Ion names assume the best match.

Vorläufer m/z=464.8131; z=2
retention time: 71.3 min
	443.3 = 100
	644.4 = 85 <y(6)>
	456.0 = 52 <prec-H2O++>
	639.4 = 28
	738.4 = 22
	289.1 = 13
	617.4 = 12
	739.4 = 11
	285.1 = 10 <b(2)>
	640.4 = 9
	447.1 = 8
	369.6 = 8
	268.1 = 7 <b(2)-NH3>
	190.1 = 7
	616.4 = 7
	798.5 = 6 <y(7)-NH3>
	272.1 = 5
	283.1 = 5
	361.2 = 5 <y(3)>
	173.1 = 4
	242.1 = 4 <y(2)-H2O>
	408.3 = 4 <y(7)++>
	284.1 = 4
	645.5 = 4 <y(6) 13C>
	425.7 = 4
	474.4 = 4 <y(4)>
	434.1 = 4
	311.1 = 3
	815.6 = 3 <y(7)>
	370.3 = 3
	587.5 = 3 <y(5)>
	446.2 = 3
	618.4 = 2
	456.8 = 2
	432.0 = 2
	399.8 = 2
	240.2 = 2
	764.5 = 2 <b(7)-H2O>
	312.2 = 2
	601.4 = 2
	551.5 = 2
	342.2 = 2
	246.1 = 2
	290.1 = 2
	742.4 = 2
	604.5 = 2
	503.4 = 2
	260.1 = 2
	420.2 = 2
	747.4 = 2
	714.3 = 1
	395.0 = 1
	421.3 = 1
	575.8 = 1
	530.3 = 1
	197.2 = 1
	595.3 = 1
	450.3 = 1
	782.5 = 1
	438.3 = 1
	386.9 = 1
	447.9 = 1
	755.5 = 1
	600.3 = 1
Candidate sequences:
1. LK[Carbamyl]GLITIK 65%
2. [Carbamyl]-LKGLITIK 25%
Same sequence; the site is what is uncertain.
Protein: Inosine-5'-monophosphate dehydrogenase (guaB, P21879)
Location: 195-202
Species: Bacillus subtilis
Observed mass: 927.612 Da

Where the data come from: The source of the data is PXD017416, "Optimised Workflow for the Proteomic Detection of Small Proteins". The sample under study is from Bacillus subtilis subsp. subtilis str. 168. Experimental condition: strain: 168 trp+; material: cells; extract: Lys-C digest; method: LTQ Orbitrap Elite, CID. Fragment ions were generated by CID. Low-resolution MS/MS; allow 0.5 m/z on fragment masses.